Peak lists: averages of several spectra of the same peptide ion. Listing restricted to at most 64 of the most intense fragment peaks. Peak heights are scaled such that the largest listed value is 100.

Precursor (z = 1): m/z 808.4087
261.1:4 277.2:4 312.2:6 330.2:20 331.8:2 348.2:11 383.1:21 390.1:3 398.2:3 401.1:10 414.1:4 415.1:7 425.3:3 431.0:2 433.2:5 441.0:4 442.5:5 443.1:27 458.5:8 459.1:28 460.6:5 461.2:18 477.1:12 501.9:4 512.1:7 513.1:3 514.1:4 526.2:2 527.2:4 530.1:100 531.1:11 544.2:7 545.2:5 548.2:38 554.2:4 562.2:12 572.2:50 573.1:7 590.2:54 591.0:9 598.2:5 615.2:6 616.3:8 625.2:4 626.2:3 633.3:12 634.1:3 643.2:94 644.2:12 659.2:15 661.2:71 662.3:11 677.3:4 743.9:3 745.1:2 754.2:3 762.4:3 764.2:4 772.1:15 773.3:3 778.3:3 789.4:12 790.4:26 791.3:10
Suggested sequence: FISIEAE (0.65); or IFSIEAE (0.30)
Two adjacent residues could be the other way round.
Labelled peaks for the first candidate:
348.2 b(3) or y(3)
443.1 y(4)-H2O or b(4)-H2O
461.2 b(4) or y(4)
530.1 y(5)-H2O
531.1 y(5)-H2O+i
548.2 y(5)
562.2 a(5)
572.2 b(5)-H2O
573.1 b(5)-H2O+i
590.2 b(5)
633.3 a(6)
643.2 b(6)-H2O
644.2 b(6)-H2O+i
661.2 y(6) or b(6)
790.4 precursor-H2O

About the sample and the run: organism=Escherichia coli. The spectra were recorded with CID fragmentation. Low-resolution MS/MS; allow 0.5 m/z on fragment masses.